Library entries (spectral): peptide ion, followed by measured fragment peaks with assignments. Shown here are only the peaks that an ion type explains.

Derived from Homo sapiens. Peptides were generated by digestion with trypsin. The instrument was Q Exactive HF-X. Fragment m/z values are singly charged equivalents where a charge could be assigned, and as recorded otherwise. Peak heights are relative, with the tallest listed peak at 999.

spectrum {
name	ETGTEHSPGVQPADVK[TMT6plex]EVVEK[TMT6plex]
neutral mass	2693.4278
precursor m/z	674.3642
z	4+
m/z	rel_int	annotation
1571.946	999	y10
230.171	422	whole tag
1288.828	318	y7
376.277	267	y1
604.389	242	y3
878.366	233	b9-H2O
505.320	187	y2
724.292	179	b7-H2O
1403.857	174	y8
110.072	172	imm(H)
101.071	168	imm(Q)
1189.759	153	y6
1474.893	152	y9
869.496	125	internal PADVK[TMT6plex]E
284.125	116	internal PAD
740.453	97	internal PADVK[TMT6plex]
742.303	97	b7
995.447	86	b10
1681.993	86	y11-H2O
637.260	81	b6-H2O
977.434	80	b10-H2O
968.564	76	y14-NH3 2+
102.055	76	a1
185.093	75	internal SP
141.103	72	internal PA-CO
832.501	71	y5
703.456	66	y4
896.378	65	b9
169.098	59	internal PA
487.309	58	y2-H2O
213.088	57	b2-H2O
655.270	56	b6
203.103	52	a2
225.099	52	internal HS
586.379	44	y3-H2O
155.082	31	internal PG
}
Confidence: 0.99

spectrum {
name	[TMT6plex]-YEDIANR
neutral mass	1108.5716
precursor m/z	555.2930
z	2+
m/z	rel_int	annotation
230.171	999	whole tag
637.305	688	b3
1109.584	589	p
175.120	541	y1
473.284	429	y4
750.390	169	b4
272.136	143	y2-NH3
136.076	130	imm(Y)
112.087	110	imm(R-NH3)
158.093	109	y1-NH3
821.426	99	b5
522.277	87	b2
393.235	82	b1
102.055	68	imm(E)
365.240	62	a1
588.311	61	y5
717.356	53	y6
360.200	53	y3
343.174	48	y3-NH3
456.258	35	y4-NH3
}
Confidence: 0.99